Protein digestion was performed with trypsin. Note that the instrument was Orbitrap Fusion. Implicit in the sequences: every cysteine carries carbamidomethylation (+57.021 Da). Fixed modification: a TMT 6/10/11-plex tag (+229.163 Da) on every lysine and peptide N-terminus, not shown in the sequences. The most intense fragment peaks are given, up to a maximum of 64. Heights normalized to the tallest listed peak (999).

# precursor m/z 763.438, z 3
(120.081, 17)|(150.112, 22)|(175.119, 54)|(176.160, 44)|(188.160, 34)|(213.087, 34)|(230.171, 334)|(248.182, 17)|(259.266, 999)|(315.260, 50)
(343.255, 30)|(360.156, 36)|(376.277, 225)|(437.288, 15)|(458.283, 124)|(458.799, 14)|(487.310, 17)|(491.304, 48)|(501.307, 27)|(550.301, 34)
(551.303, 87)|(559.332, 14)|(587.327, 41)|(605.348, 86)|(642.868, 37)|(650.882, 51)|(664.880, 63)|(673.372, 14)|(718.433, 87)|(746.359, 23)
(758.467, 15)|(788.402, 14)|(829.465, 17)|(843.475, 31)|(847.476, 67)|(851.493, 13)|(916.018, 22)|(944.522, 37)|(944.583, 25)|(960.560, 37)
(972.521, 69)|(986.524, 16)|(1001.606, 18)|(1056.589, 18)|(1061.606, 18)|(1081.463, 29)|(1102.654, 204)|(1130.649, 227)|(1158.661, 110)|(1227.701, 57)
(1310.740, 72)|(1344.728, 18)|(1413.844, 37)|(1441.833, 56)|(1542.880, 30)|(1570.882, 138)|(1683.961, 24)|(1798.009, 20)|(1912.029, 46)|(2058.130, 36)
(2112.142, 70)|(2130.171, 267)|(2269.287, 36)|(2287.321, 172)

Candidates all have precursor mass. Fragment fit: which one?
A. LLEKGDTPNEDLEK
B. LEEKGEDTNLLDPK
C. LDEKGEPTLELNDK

C = LDEKGEPTLELNDK. Matched b and y ions by option: 2 for A, 2 for B and 24 for C.

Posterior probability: 0.99
Marked peaks: 376.277 (y_1+) | 491.304 (y_2+) | 605.348 (y_3+) | 718.433 (y_4+) | 847.476 (y_5+) | 960.560 (y_6+) | 1061.606 (y_7+) | 1158.661 (y_8+) | 1344.728 (y_10+) | 851.493 (y_11++) | 916.018 (y_12++) | 343.255 (b_1+) | 458.283 (b_2+) | 587.327 (b_3+) | 944.583 (b_4+) | 1001.606 (b_5+) | 501.307 (b_5++) | 1130.649 (b_6+) | 1227.701 (b_7+) | 664.880 (b_8++) | 1441.833 (b_9+) | 1570.882 (b_10+) | 1683.961 (b_11+) | 1798.009 (b_12+) | 829.465 (y_5-H2O+) | 1310.740 (b_8-H2O+) | 315.260 (a_1+) | 559.332 (a_3+) | 1102.654 (a_6+) | 1413.844 (a_9+) | 1542.880 (a_10+) | 673.372 (internal-EKGE) | 230.171 (whole tag)